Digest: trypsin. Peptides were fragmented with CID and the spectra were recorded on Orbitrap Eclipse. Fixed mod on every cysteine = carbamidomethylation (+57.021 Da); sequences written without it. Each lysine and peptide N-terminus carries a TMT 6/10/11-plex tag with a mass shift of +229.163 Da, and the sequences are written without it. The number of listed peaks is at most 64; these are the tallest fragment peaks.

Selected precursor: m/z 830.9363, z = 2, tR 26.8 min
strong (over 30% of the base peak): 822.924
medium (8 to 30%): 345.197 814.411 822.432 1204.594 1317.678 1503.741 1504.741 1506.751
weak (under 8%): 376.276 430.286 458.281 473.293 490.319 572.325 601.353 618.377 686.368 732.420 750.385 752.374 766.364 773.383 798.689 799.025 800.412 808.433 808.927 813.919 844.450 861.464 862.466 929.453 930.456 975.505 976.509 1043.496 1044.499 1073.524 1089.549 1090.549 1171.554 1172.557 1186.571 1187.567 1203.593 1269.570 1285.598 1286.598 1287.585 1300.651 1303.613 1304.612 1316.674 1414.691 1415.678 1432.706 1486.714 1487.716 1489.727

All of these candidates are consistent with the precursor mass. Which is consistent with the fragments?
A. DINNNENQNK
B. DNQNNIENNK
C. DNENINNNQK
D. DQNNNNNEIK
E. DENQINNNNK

A (DINNNENQNK).

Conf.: almost certain
Peaks accounted for: 376.276 y1 | 490.319 y2 | 618.377 y3 | 732.420 y4 | 861.464 y5 | 975.505 y6 | 1089.549 y7 | 1203.593 y8 | 1316.674 y9 | 345.197 b1 | 458.281 b2 | 572.325 b3 | 686.368 b4 | 800.412 b5 | 929.453 b6 | 1043.496 b7 | 1171.554 b8 | 1285.598 b9 | 473.293 y2-NH3 | 601.353 y3-NH3 | 1186.571 y8-NH3 | 430.286 a2 | 930.456 b6 13C